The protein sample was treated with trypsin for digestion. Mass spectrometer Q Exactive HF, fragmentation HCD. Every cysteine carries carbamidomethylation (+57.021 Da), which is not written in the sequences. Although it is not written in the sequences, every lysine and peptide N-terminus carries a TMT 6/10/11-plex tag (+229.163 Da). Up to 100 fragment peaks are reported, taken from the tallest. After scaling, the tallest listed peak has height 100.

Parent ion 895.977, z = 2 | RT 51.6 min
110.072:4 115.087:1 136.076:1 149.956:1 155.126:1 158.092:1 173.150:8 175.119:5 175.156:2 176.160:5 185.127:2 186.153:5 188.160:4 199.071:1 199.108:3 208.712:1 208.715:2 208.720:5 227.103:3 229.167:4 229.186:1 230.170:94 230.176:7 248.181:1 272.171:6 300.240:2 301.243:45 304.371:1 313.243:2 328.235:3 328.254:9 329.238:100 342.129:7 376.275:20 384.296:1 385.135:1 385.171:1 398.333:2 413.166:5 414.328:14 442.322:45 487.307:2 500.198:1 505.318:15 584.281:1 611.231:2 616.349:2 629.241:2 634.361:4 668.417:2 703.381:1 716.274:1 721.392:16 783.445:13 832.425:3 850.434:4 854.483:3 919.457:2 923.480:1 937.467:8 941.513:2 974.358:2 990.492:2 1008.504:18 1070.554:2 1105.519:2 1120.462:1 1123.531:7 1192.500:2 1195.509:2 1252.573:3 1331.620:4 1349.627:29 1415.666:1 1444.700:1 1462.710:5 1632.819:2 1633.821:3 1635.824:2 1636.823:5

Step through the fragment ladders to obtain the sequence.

With a charge of 2+, the precursor at m/z 895.977 amounts to 1789.939 Da as a neutral molecule.

y ladder as read from the C-terminus, with water plus a proton (19.018) as the base:
y1 376.275: +357.257 = K(+229.16)
y2 505.318: +129.043 = E
y3 634.361: +129.043 = E
y4 721.392: +87.031 = S
y5 850.434: +129.042 = E
y6 937.467: +87.033 = S
y7 1008.504: +71.037 = A
y8 1123.531: +115.027 = D
y9 1252.573: +129.042 = E
y10 1349.627: +97.054 = P
y11 1462.710: +113.083 = L/I
Going from the last y ion to the whole peptide (MH+): 328.24 = V with the terminal +229.16

b series read N-terminus first; origin at a proton (1.007):
b1 329.238: +328.231 = V with the terminal +229.16
b2 442.322: +113.084 = L/I
b4 668.417: +226.095 = tentatively E + P, order unknown
b5 783.445: +115.028 = D
b6 854.483: +71.038 = A
b7 941.513: +87.030 = S
b8 1070.554: +129.041 = E
b? 1415.666: +345.112 = residues not identified by this step
MH+ - H2O - last b ion: 357.27 = K(+229.16)

Answer: the peptide is VIPEDASESEEK, with calculated mass 1789.935 Da. Caveat: nothing in these steps tells L from I.

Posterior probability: 0.99
Labelled peaks: 199.108 internal-PE-CO | 227.103 internal-PE | 230.170 cleaved tag | 301.243 a1 | 329.238 b1 | 342.129 internal-PED | 376.275 y1 | 413.166 internal-PEDA | 414.328 a2 | 442.322 b2 | 487.307 y2-H2O | 500.198 internal-PEDAS | 505.318 y2 | 616.349 y3-H2O | 629.241 internal-PEDASE | 634.361 y3 | 668.417 b4 | 703.381 y4-H2O | 721.392 y4 | 783.445 b5 | 832.425 y5-H2O | 850.434 y5 | 854.483 b6 | 919.457 y6-H2O | 937.467 y6 | 941.513 b7 | 990.492 y7-H2O | 1008.504 y7 | 1070.554 b8 | 1105.519 y8-H2O | 1123.531 y8 | 1252.573 y9 | 1331.620 y10-H2O | 1349.627 y10 | 1415.666 b11 | 1444.700 y11-H2O | 1462.710 y11